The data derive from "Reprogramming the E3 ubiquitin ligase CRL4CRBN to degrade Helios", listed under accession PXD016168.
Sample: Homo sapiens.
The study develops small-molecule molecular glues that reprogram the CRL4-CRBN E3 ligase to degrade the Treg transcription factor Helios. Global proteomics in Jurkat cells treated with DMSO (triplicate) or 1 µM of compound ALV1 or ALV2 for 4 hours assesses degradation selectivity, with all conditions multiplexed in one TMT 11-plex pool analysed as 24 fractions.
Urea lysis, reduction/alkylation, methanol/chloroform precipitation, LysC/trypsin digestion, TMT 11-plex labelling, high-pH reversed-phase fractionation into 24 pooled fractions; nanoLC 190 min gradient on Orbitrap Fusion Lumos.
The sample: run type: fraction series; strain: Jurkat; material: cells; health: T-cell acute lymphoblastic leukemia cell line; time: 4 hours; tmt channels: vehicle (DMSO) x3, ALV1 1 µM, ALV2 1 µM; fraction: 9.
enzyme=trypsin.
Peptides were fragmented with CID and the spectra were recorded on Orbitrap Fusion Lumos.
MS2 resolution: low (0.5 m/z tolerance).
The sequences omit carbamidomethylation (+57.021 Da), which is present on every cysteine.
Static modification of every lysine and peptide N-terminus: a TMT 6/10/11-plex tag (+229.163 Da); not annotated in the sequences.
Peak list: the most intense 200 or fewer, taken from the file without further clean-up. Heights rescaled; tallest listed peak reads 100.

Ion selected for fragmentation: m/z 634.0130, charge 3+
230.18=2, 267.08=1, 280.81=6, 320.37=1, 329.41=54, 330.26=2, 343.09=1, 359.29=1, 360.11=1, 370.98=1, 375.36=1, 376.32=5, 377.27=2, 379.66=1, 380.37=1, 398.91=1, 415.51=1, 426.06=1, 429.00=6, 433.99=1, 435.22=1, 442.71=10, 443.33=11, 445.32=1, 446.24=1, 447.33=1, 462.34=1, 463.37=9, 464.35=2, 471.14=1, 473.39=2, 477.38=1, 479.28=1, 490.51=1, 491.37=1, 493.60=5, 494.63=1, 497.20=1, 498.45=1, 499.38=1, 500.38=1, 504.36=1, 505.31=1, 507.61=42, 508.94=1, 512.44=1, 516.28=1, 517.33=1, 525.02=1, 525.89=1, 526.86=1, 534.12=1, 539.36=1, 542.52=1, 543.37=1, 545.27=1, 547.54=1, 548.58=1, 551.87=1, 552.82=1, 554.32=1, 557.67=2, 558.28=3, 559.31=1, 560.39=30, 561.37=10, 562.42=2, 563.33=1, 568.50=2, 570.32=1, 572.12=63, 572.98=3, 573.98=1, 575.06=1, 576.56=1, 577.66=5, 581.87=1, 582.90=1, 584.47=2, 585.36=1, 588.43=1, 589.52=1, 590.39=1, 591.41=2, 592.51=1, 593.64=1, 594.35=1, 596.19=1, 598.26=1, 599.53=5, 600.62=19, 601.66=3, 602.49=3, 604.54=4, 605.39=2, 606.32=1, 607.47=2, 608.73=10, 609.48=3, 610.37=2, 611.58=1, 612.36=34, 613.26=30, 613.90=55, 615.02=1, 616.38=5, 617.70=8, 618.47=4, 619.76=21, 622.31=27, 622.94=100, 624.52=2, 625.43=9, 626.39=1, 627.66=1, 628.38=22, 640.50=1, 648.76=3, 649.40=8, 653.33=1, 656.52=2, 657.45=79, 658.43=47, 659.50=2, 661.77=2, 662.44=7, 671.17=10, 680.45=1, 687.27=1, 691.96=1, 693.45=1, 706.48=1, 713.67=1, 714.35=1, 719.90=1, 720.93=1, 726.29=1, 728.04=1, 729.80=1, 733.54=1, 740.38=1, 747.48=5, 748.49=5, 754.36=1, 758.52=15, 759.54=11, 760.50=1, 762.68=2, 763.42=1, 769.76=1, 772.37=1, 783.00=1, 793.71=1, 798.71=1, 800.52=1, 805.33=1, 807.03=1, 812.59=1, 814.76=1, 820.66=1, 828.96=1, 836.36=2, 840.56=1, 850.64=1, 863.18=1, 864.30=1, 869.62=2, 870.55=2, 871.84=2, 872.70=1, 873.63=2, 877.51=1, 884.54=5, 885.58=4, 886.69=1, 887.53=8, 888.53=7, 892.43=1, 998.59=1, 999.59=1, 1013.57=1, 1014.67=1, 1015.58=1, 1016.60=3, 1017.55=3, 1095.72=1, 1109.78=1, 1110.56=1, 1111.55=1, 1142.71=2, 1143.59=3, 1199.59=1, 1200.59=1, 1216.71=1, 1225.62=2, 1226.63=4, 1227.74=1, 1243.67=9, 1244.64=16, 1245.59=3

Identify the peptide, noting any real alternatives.
1) FLQEHEETPPSK | very high, 99%

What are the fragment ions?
[(376.32, "y1"), (463.37, "y2"), (560.39, "y3"), (280.81, "y3++"), (657.45, "y4"), (329.41, "y4++"), (758.52, "y5"), (887.53, "y6"), (1016.60, "y7"), (618.47, "b3"), (747.48, "b4"), (884.54, "b5"), (442.71, "b5++"), (507.61, "b6++"), (572.12, "b7++"), (1243.67, "b8"), (622.31, "b8++"), (671.17, "b9++"), (1225.62, "b8-H2O"), (1226.63, "b8-NH3"), (628.38, "precursor-H2O+++"), (464.35, "y2 isotope"), (561.37, "y3 isotope"), (1227.74, "b8-NH3 isotope")]

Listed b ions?
b3, b4, b5, b6, b7, b8 and b9.

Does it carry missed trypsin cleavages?
No missed cleavages.

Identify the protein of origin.
CDAN1-interacting nuclease 1 (CDIN1, Q9Y2V0), residues 107 to 118.

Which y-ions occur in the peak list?
y1, y2, y3, y4, y5, y6 and y7.